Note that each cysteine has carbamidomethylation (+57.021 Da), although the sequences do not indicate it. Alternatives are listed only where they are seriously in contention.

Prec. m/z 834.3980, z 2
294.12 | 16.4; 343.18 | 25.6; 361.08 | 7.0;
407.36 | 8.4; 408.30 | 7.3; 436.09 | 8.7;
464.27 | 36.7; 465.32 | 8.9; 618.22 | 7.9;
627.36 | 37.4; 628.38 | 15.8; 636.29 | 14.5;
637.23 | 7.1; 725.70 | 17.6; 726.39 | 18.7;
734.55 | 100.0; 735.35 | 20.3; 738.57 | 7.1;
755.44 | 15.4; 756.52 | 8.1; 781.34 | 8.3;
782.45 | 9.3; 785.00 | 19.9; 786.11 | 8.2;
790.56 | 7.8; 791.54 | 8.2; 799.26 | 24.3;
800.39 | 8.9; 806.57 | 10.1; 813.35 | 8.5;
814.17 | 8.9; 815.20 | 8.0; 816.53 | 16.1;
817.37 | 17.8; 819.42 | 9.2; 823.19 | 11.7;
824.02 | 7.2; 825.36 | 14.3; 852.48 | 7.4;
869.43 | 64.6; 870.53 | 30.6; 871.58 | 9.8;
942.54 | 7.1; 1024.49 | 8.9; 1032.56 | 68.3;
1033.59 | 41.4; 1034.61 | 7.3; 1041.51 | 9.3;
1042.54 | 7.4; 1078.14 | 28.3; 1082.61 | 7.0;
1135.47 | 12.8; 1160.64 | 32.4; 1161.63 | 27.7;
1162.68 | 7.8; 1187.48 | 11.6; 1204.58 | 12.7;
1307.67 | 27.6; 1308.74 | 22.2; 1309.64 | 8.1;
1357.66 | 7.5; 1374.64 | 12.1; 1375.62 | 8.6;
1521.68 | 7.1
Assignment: VTCFQYNQYGLFK
Chance of being right: 99%
PTMs: only the fixed ones | Elemental formula: C78H110N18O21S | Mass error: +0.0 ppm | Explained intensity: 73% | Bond coverage: 12 of 12 | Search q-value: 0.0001 | Order not shown by the fragments: none
Assignments: 294.12: y2; 343.18: b3-H2O; 361.08: b3; 407.36: y3; 464.27: y4; 465.32: y4 M+1; 618.22: b5-H2O; 627.36: y5; 628.38: y5 M+1; 636.29: b5; 637.23: b5 M+1; 734.55: y11++; 755.44: y6; 756.52: y6 M+1; 781.34: b6-H2O; 785.00: y12++; 799.26: b6; 800.39: b6 M+1; 825.36: p-H2O++; 852.48: y7-NH3; 869.43: y7; 870.53: y7 M+1; 1024.49: b8-NH3; 1032.56: y8; 1033.59: y8 M+1; 1041.51: b8; 1042.54: b8 M+1; 1160.64: y9; 1161.63: y9 M+1; 1187.48: b9-NH3; 1204.58: b9; 1307.67: y10; 1308.74: y10 M+1; 1357.66: b11-NH3; 1374.64: b11; 1375.62: b11 M+1; 1521.68: b12

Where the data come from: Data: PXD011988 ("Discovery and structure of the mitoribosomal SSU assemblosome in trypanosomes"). Sample from Trypanosoma brucei brucei TREU927. The sample: strain: TREU927; material: affinity-purified mitoribosomal small subunit assembly intermediate. The protease used was trypsin. The spectra were recorded on LTQ Orbitrap Elite. The fragment scans are low resolution (about ±0.5 m/z).